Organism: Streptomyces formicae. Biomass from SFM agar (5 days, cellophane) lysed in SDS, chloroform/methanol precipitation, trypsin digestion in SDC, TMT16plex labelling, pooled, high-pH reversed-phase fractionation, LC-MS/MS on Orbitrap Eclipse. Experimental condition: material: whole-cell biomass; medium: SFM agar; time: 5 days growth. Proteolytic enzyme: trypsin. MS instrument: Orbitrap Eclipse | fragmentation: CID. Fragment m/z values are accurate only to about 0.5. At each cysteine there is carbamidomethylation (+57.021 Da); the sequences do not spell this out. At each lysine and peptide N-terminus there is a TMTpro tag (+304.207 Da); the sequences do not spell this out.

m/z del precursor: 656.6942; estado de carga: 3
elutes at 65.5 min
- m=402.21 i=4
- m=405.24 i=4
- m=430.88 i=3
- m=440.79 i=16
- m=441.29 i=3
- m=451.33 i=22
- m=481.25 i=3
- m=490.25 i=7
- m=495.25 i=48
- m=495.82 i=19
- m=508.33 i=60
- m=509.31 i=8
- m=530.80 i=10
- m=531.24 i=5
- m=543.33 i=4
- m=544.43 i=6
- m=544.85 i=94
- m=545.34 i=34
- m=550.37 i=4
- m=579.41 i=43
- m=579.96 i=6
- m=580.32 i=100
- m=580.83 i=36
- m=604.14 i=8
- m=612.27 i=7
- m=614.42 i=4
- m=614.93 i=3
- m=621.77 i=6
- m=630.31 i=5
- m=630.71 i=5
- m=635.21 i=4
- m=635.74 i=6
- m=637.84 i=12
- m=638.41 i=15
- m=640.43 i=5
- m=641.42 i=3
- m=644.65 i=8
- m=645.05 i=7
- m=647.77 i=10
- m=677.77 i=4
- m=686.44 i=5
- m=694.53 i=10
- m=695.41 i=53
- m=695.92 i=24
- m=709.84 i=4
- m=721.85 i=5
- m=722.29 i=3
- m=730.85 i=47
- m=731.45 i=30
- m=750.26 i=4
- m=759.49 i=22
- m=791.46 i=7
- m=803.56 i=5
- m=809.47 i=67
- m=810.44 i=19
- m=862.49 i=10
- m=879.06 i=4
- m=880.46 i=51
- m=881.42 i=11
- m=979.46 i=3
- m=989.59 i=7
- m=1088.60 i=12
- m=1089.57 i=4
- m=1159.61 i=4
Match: HTIFGEVAN[+0.9840]DAGK - 99%
PTMs: deamidation on N9
Chemical formula: C75[13C]14H140N18[15N]4O27
Theoretical neutral mass: 1967.0609 Da
Precursor error: -0.1 ppm
Backbone bonds with an ion: 9 of 12
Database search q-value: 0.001
Protein: Peptidyl-prolyl cis-trans isomerase (KY5_4089, A0A291QC88)
Organism: Streptomyces formicae
Neutral mass: 1967.061 Da
Residues the ladder does not order: H1-T2, I3-F4, G5-E6
Annotated peaks: 451.33 is y_1, 508.33 is y_2, 579.41 is y_3, 694.53 is y_4, 809.47 is y_5, 405.24 is y_5 2+, 880.46 is y_6, 440.79 is y_6 2+, 979.46 is y_7, 543.33 is b_2, 803.56 is b_4, 402.21 is b_4 2+, 989.59 is b_6, 495.25 is b_6 2+, 1088.60 is b_7, 544.85 is b_7 2+, 1159.61 is b_8, 580.32 is b_8 2+, 637.84 is b_9 2+, 695.41 is b_10 2+, 730.85 is b_11 2+, 759.49 is b_12 2+, 791.46 is y_5-H2O, 862.49 is y_6-H2O, 647.77 is y_10-H2O 2+, 509.31 is y_2 isotope, 810.44 is y_5 isotope, 881.42 is y_6 isotope, 1089.57 is b_7 isotope